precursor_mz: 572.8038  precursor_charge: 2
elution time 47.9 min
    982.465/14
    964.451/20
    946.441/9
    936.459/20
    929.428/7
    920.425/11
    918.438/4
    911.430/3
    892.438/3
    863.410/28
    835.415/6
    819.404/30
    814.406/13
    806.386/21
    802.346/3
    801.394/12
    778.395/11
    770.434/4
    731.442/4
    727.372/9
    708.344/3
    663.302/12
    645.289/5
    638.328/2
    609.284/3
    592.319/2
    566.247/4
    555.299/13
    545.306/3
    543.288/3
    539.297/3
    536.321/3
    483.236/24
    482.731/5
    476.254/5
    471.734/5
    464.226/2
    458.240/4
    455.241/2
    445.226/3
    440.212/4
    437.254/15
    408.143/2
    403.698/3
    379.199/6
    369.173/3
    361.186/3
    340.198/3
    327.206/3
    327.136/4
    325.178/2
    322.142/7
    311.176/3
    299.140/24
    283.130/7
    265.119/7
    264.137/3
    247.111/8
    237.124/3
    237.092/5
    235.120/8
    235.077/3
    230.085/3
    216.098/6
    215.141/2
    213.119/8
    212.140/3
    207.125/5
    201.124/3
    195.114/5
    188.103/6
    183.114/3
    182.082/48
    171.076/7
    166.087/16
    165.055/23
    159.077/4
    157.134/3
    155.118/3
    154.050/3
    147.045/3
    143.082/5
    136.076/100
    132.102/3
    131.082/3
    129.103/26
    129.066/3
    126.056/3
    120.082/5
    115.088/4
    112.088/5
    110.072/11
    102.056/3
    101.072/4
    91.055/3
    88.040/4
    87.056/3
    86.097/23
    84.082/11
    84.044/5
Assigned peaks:
- 132.102: y1
- 340.198: y3
- 437.254: y4
- 536.321: y5
- 770.434: y7
- 247.111: b2
- 609.284: b5
- 708.344: b6
- 471.734: b8 2+
- 183.114: b2-CH4SO
- 84.044: imm Q-NH3
- 86.097: imm L/I
- 101.072: imm Q
- 110.072: imm H
Candidate: VM(+15.99)QPHVPHAI - 0.90
Modifications: oxidation on M2
Calculated mass: 1143.5859 Da
Share of listed intensity explained: 11%
Protein match: Kinesin-like protein KIF23 (KIF23, Q02241)
Observed mass: 1143.593 Da
Another precursor seems to contribute: YYRPPEGTY, 2+, precursor 573.27. Ions: y1 182.082, y2 283.130, b2 327.136, b3 483.236, y5 566.247, y6 663.302, b6 806.386, y7 819.404, b7 863.410, b8 964.451, y8 982.465

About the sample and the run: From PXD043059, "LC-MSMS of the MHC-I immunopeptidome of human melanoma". Organism(s): Homo sapiens. Sample conditions: extract: MHC class I immunoprecipitated peptides. The peptides were measured without protease digestion. These spectra were measured on orbitrap.